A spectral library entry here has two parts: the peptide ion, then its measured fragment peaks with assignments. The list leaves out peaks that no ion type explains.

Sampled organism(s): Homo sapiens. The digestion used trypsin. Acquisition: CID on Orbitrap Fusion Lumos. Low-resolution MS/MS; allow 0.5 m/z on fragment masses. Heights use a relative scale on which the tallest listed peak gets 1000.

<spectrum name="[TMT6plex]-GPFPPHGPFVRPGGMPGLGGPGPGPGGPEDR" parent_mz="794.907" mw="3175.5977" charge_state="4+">
<peak_list>
  <p mz="431.97" intensity="61" ann="b6²⁺"/>
  <p mz="441.55" intensity="92" ann="y9²⁺"/>
  <p mz="460.36" intensity="53" ann="b7²⁺"/>
  <p mz="518.46" intensity="240" ann="y11²⁺"/>
  <p mz="531.34" intensity="80" ann="b3"/>
  <p mz="547.02" intensity="80" ann="y12²⁺"/>
  <p mz="575.50" intensity="50" ann="y13²⁺"/>
  <p mz="660.43" intensity="67" ann="y15²⁺"/>
  <p mz="676.98" intensity="142" ann="b18³⁺"/>
  <p mz="696.07" intensity="98" ann="b19³⁺"/>
  <p mz="727.42" intensity="102" ann="y7"/>
  <p mz="774.11" intensity="1000" ann="y17²⁺"/>
  <p mz="881.35" intensity="289" ann="y9"/>
  <p mz="882.35" intensity="67" ann="y9 iso1"/>
  <p mz="938.39" intensity="60" ann="y10"/>
  <p mz="1014.90" intensity="135" ann="b18²⁺"/>
  <p mz="1035.54" intensity="71" ann="y11"/>
  <p mz="1043.26" intensity="144" ann="b19²⁺"/>
  <p mz="1071.88" intensity="506" ann="b20²⁺"/>
  <p mz="1129.87" intensity="79" ann="y24²⁺"/>
  <p mz="1148.99" intensity="149" ann="b22²⁺ or y25-H2O²⁺"/>
  <p mz="1158.51" intensity="223" ann="y25²⁺"/>
</peak_list>
</spectrum>
Confidence: very high, 99%

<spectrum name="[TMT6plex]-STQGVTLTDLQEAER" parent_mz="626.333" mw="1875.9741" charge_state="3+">
<peak_list>
  <p mz="304.22" intensity="206" ann="y2"/>
  <p mz="375.21" intensity="214" ann="y3"/>
  <p mz="450.03" intensity="1000" ann="b7-H2O²⁺"/>
  <p mz="459.14" intensity="781" ann="b7²⁺"/>
  <p mz="481.53" intensity="194" ann="y8²⁺"/>
  <p mz="504.31" intensity="455" ann="y4"/>
  <p mz="509.63" intensity="910" ann="b8²⁺"/>
  <p mz="538.17" intensity="280" ann="y9²⁺"/>
  <p mz="546.34" intensity="134" ann="b3"/>
  <p mz="557.96" intensity="266" ann="b9-H2O²⁺"/>
  <p mz="566.97" intensity="623" ann="b9²⁺"/>
  <p mz="588.57" intensity="329" ann="y10²⁺"/>
  <p mz="614.63" intensity="760" ann="b10-H2O²⁺"/>
  <p mz="620.75" intensity="214" ann="precursor-H2O³⁺"/>
  <p mz="687.60" intensity="167" ann="b11²⁺"/>
  <p mz="702.50" intensity="606" ann="b5"/>
  <p mz="745.43" intensity="247" ann="y6"/>
  <p mz="751.78" intensity="376" ann="b12²⁺"/>
  <p mz="785.47" intensity="164" ann="b6-H2O"/>
  <p mz="803.50" intensity="235" ann="b6"/>
  <p mz="804.56" intensity="143" ann="b6 iso1"/>
  <p mz="860.51" intensity="407" ann="y7"/>
  <p mz="916.58" intensity="198" ann="b7"/>
  <p mz="961.50" intensity="536" ann="y8"/>
</peak_list>
</spectrum>
Confidence: very high, 99%

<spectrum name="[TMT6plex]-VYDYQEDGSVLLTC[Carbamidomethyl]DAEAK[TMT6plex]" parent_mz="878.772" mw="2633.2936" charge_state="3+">
<peak_list>
  <p mz="376.32" intensity="832" ann="y1"/>
  <p mz="377.25" intensity="173" ann="y1 iso1"/>
  <p mz="447.40" intensity="861" ann="y2"/>
  <p mz="448.37" intensity="209" ann="y2 iso1"/>
  <p mz="576.40" intensity="429" ann="y3"/>
  <p mz="647.50" intensity="188" ann="y4"/>
  <p mz="684.64" intensity="1000" ann="b10-H2O²⁺"/>
  <p mz="693.63" intensity="333" ann="b10²⁺"/>
  <p mz="749.86" intensity="527" ann="b11²⁺"/>
  <p mz="762.48" intensity="347" ann="y5"/>
  <p mz="763.48" intensity="100" ann="y5 iso1"/>
  <p mz="806.84" intensity="930" ann="b12²⁺"/>
  <p mz="856.84" intensity="290" ann="b13²⁺"/>
  <p mz="898.48" intensity="150" ann="b5"/>
  <p mz="922.50" intensity="485" ann="y6"/>
  <p mz="923.54" intensity="302" ann="y6 iso1"/>
  <p mz="1023.61" intensity="557" ann="y7"/>
  <p mz="1024.56" intensity="355" ann="y7 iso1"/>
  <p mz="1094.97" intensity="512" ann="b17²⁺"/>
  <p mz="1118.59" intensity="150" ann="y8-H2O"/>
  <p mz="1136.68" intensity="187" ann="y8"/>
  <p mz="1137.59" intensity="140" ann="y8 iso1"/>
  <p mz="1249.68" intensity="173" ann="y9"/>
  <p mz="1250.73" intensity="149" ann="y9 iso1"/>
  <p mz="1268.65" intensity="104" ann="b9-H2O"/>
  <p mz="1269.65" intensity="136" ann="b9-NH3"/>
  <p mz="1385.71" intensity="476" ann="b10"/>
  <p mz="1498.79" intensity="250" ann="b11"/>
  <p mz="1611.87" intensity="352" ann="b12"/>
</peak_list>
</spectrum>
Confidence: very high, 99%

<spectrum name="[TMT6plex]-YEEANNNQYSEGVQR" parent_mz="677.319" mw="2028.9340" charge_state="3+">
<peak_list>
  <p mz="286.22" intensity="38" ann="y2-NH3"/>
  <p mz="303.23" intensity="210" ann="y2"/>
  <p mz="402.32" intensity="88" ann="y3"/>
  <p mz="459.29" intensity="573" ann="y4"/>
  <p mz="460.38" intensity="40" ann="y4 iso1"/>
  <p mz="474.92" intensity="72" ann="y8-H2O²⁺"/>
  <p mz="483.82" intensity="43" ann="y8²⁺"/>
  <p mz="522.35" intensity="71" ann="b2"/>
  <p mz="532.82" intensity="369" ann="b7²⁺"/>
  <p mz="541.06" intensity="139" ann="y9²⁺"/>
  <p mz="570.45" intensity="40" ann="y5-H2O"/>
  <p mz="571.39" intensity="50" ann="y5-NH3"/>
  <p mz="588.42" intensity="589" ann="y5"/>
  <p mz="589.30" intensity="63" ann="y5 iso1"/>
  <p mz="596.86" intensity="1000" ann="b8²⁺"/>
  <p mz="651.42" intensity="150" ann="b3"/>
  <p mz="652.48" intensity="39" ann="b3 iso1"/>
  <p mz="704.51" intensity="88" ann="b4-H2O"/>
  <p mz="721.82" intensity="110" ann="b10²⁺"/>
  <p mz="722.45" intensity="201" ann="b4"/>
  <p mz="777.52" intensity="173" ann="b11-H2O²⁺"/>
  <p mz="814.99" intensity="140" ann="b12²⁺"/>
  <p mz="836.45" intensity="185" ann="b5"/>
  <p mz="838.48" intensity="721" ann="y7"/>
  <p mz="839.45" intensity="90" ann="y7 iso1"/>
  <p mz="864.50" intensity="342" ann="b13²⁺"/>
  <p mz="950.52" intensity="138" ann="b6"/>
  <p mz="966.52" intensity="130" ann="y8"/>
  <p mz="1064.49" intensity="90" ann="b7"/>
  <p mz="1080.53" intensity="41" ann="y9"/>
  <p mz="1192.59" intensity="99" ann="b8"/>
  <p mz="1355.69" intensity="57" ann="b9"/>
</peak_list>
</spectrum>
Confidence: very high, 99%

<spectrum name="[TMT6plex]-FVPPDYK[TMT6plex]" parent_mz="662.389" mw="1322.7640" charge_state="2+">
<peak_list>
  <p mz="349.29" intensity="57" ann="a1"/>
  <p mz="376.30" intensity="116" ann="y1"/>
  <p mz="377.29" intensity="315" ann="b1"/>
  <p mz="424.77" intensity="56" ann="y5²⁺"/>
  <p mz="448.43" intensity="139" ann="a2"/>
  <p mz="474.38" intensity="24" ann="y6²⁺"/>
  <p mz="476.36" intensity="709" ann="b2"/>
  <p mz="539.39" intensity="525" ann="y2"/>
  <p mz="573.35" intensity="21" ann="b3"/>
  <p mz="653.44" intensity="88" ann="precursor-H2O²⁺"/>
  <p mz="751.48" intensity="72" ann="y4"/>
  <p mz="785.53" intensity="353" ann="b5"/>
  <p mz="848.53" intensity="1000" ann="y5"/>
  <p mz="849.54" intensity="52" ann="y5 iso1"/>
  <p mz="947.63" intensity="136" ann="y6"/>
  <p mz="948.57" intensity="56" ann="b6"/>
</peak_list>
</spectrum>
Confidence: very high, 99%